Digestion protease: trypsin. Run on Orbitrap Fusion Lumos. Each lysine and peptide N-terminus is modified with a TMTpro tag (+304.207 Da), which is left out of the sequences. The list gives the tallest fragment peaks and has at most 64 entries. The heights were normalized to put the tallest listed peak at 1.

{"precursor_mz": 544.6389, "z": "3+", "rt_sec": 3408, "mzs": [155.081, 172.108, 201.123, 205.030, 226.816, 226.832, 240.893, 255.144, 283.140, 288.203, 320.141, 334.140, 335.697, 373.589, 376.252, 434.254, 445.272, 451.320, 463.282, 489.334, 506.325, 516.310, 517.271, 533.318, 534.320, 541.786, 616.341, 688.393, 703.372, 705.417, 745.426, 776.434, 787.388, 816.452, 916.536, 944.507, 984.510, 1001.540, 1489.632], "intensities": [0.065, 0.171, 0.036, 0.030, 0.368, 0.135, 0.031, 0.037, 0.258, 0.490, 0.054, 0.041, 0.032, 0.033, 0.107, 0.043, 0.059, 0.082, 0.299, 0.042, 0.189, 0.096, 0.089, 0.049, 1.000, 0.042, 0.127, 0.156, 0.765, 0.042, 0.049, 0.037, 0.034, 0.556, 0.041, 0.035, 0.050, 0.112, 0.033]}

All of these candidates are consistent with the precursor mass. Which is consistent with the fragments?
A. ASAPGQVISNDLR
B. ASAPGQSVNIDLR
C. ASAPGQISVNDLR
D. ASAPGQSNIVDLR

ASAPGQISVNDLR, listed as C. Ion matches (b and y): 9 for A, 9 for B, 11 for C and 8 for D.

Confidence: high, 99%
Fragment matches: 155.08 -> internal-PG, 201.12 -> internal-IS, 283.14 -> internal-PGQ, 288.20 -> y2, 376.25 -> b1, 445.27 -> b2-H2O, 463.28 -> b2, 506.33 -> a3, 516.31 -> b3-H2O, 517.27 -> y4, 534.32 -> b3, 616.34 -> y5, 688.39 -> b5, 703.37 -> y6, 816.45 -> b6, 944.51 -> y8, 984.51 -> y9-NH3, 1001.54 -> y9